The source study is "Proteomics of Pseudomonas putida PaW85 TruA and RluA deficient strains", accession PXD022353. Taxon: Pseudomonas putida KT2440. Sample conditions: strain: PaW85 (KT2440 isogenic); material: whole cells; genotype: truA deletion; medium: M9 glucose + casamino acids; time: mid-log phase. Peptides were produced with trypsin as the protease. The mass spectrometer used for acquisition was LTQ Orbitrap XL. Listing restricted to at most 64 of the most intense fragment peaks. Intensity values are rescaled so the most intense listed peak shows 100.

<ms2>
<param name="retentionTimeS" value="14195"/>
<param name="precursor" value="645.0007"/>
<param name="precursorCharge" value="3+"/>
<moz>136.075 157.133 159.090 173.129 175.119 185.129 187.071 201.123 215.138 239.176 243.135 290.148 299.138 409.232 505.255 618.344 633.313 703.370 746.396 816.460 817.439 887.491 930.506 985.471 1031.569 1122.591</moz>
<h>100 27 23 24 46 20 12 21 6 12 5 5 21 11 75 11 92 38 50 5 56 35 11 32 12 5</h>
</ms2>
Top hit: LADMQTEITLALQGC[+57.0215]LR
Confidence in the match: very high
PTMs: carbamidomethylation on C15
Formula: C81H141N23O27S2
Intensity explained: 57%
Bonds covered: 7 of 16
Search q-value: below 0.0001
Protein: glutaryl-CoA dehydrogenase (ETF) (gcdH, Q88RH2)
Residues: 294-310
Precursor neutral mass: 1931.980 Da
Peaks accounted for:
175.119	y1
505.255	y4
633.313	y5
746.396	y6
817.439	y7
1031.569	y9
185.129	b2
985.471	b9-H2O
157.133	a2
187.071	internal AD
215.138	internal IT
243.135	internal EI